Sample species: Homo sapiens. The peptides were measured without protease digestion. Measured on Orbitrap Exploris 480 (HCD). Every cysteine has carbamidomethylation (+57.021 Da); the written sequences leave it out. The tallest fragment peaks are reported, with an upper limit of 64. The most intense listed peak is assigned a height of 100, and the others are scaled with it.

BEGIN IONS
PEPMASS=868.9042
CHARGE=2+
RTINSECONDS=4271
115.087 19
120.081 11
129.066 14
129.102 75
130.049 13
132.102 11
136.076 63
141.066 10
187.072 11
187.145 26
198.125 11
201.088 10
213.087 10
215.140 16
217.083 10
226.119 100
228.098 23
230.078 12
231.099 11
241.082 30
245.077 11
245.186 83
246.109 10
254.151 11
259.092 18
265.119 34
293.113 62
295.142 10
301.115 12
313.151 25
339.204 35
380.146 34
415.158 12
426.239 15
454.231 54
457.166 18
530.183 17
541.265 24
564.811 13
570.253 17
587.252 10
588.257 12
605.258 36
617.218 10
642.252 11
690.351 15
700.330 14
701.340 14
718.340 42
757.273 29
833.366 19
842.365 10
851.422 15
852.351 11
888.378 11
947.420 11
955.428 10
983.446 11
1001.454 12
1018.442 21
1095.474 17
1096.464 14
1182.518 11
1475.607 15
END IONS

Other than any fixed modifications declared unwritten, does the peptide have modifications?
No modification to report.

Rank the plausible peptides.
  YESPQIDGGAGGDSGTLL	very strong

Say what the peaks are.
m/z 132.102: y1 +L
m/z 245.186: y2 +L
m/z 293.113: b2 +YE
m/z 380.146: b3 +S
m/z 605.258: b5 +PQ
m/z 718.340: b6 +I
m/z 833.366: b7 +D
m/z 947.420: b9 +GG
m/z 1018.442: b10 +A
m/z 701.340: y8-H2O
m/z 1001.454: y12-H2O
m/z 587.252: b5-H2O
m/z 700.330: b6-H2O
m/z 1475.607: b16-NH3
m/z 265.119: a2
m/z 690.351: a6
m/z 228.098: internal SGT-H2O
m/z 230.078: internal DGG
m/z 246.109: internal SGT
m/z 295.142: internal SPQ-H2O
m/z 301.115: internal DGGA
m/z 313.151: internal SPQ
m/z 339.204: internal PQI
m/z 454.231: internal PQID
m/z 136.076: imm. Y

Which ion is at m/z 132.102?
At m/z 132.102: y1, corresponding to the last residue (L), charge 1+.

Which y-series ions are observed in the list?
y1 and y2.

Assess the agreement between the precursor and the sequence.
Referenced to the computed m/z of 868.9023, the error is +2.2 ppm.

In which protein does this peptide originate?
Band 4.1-like protein 2 (EPB41L2, O43491), residues 906 to 923.